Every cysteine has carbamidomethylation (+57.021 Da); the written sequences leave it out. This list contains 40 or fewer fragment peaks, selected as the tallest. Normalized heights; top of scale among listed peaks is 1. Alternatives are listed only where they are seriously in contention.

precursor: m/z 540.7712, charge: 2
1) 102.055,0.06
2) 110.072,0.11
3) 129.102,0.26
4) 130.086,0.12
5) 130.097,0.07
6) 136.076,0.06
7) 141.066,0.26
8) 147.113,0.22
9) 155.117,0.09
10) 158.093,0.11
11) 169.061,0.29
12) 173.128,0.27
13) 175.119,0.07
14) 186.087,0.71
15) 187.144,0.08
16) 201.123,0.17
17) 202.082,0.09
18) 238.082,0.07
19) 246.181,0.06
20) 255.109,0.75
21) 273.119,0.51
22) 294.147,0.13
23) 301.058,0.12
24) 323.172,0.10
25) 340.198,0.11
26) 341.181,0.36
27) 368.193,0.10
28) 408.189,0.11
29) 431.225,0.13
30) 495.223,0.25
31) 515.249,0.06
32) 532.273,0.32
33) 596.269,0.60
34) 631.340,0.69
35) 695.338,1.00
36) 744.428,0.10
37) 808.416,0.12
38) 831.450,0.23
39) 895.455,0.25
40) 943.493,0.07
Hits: {"ANSIVTSNM(+15.99)K": "99%"}
Modifications: oxidation on M9 | Chemical formula: C43H77N13O17S | Error: -0.2 ppm | Explained intensity: 81% | Cleavages seen: 8 of 9 | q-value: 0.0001 | Protein: Nebulin isoform X1 (neb, A0AC58GGB3) | Residues: 4704-4713 | Residues whose order the peaks leave open: A1-N2
Annotation:
129.10 y1-18
130.09 y1-17
147.11 y1
158.09 a2
169.06 b2-17
173.13 SI-28 internal
186.09 b2
201.12 SI internal
202.08 NS internal
255.11 b3-18
273.12 b3
294.15 y2
368.19 b4-18
408.19 y3
431.23 y4-64
495.22 y4
532.27 y5-64
596.27 y5
631.34 y6-64
695.34 y6
744.43 y7-64
808.42 y7
831.45 y8-64
895.46 y8

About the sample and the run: Biological source: Danio rerio. The study tests how loss of Opa1, the gene behind autosomal optic atrophy, affects mitochondrial proteins in vivo, using zebrafish opa1 crispant larvae. Heads of opa1 crispant and buffer-injected control larvae at about 123 hours post fertilisation were compared by label-free proteomics. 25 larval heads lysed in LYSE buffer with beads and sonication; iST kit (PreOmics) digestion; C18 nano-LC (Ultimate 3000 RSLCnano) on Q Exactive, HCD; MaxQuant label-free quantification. Sample conditions: material: larval heads. The proteins underwent trypsin digestion. For these measurements the instrument was Q Exactive. Fragment m/z values are singly charged equivalents where a charge could be assigned, and as recorded otherwise.